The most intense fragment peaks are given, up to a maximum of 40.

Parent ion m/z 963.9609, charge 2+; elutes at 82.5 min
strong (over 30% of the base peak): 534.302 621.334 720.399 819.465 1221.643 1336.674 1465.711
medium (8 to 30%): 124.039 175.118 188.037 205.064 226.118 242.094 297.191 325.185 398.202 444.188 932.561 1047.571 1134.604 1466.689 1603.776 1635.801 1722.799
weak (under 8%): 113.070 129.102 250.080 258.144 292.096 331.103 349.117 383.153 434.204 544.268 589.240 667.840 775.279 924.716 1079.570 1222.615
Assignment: GM(ox)SGLEDSSDLVVSPYVR - 99%
Modified residues: oxidation on M2
Intensity explained: 70%
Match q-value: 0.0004
Peak labels: 175.118 -> y1, 205.064 -> b2, 258.144 -> SGL internal, 292.096 -> b3, 331.103 -> b4-H2O, 349.117 -> b4, 398.202 -> b5-CH4SO, 444.188 -> b5-H2O, 534.302 -> y4, 621.334 -> y5, 720.399 -> y6, 775.279 -> b8-H2O, 819.465 -> y7, 932.561 -> y8, 1047.571 -> y9, 1134.604 -> y10, 1221.643 -> y11, 1336.674 -> y12, 1465.711 -> y13, 1635.801 -> y15

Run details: The protein sample was treated with trypsin for digestion. How were the spectra acquired? On orbitrap, using HCD.